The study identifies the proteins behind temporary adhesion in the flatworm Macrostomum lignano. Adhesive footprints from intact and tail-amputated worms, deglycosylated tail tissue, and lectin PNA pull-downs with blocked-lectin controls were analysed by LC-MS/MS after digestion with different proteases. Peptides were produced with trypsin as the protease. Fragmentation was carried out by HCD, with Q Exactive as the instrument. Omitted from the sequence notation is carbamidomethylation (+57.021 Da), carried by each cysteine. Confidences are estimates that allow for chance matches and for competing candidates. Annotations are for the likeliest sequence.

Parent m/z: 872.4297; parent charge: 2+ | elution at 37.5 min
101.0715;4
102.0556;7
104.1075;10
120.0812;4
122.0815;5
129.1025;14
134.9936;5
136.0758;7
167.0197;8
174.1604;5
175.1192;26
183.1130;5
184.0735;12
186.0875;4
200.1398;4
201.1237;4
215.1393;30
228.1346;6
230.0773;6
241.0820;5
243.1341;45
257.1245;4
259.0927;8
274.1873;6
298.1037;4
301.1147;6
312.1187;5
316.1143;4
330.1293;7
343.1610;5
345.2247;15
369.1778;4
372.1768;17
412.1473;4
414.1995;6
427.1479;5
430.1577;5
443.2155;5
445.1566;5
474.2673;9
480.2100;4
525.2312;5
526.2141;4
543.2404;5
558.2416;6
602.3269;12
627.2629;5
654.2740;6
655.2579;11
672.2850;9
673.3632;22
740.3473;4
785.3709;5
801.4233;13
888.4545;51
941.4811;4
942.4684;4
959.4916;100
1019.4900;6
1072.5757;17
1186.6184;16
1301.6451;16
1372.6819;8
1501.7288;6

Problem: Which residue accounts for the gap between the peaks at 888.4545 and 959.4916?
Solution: The spacing comes out at 71.0371. That corresponds to alanine (A), residue mass 71.0371.

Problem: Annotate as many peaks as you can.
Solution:
m/z 175.1192: y1+
m/z 274.1873: y2+
m/z 345.2247: y3+
m/z 474.2673: y4+
m/z 602.3269: y5+
m/z 673.3632: y6+
m/z 801.4233: y7+
m/z 888.4545: y8+
m/z 959.4916: y9+
m/z 1072.5757: y10+
m/z 1186.6184: y11+
m/z 1301.6451: y12+
m/z 1372.6819: y13+
m/z 1501.7288: y14+
m/z 243.1341: b2+
m/z 372.1768: b3+
m/z 443.2155: b4+
m/z 558.2416: b5+
m/z 672.2850: b6+
m/z 785.3709: b7+
m/z 941.4811: y9-H2O+
m/z 942.4684: y9-NH3+
m/z 654.2740: b6-H2O+
m/z 655.2579: b6-NH3+
m/z 215.1393: a2+
m/z 200.1398: NI-CO internal
m/z 228.1346: NI internal
m/z 230.0773: DN internal
m/z 241.0820: EE-H2O internal
m/z 259.0927: EE internal
m/z 298.1037: EAD-H2O internal
m/z 301.1147: ADN internal
m/z 312.1187: EEA-H2O internal
m/z 316.1143: EAD internal
m/z 330.1293: EEA internal
m/z 343.1610: DNI internal
m/z 414.1995: ADNI internal
m/z 430.1577: EADN internal
m/z 445.1566: EEAD internal
m/z 101.0715: immonium Q
m/z 102.0556: immonium E

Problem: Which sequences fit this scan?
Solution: IEEADNIASQAQEAVR [firm]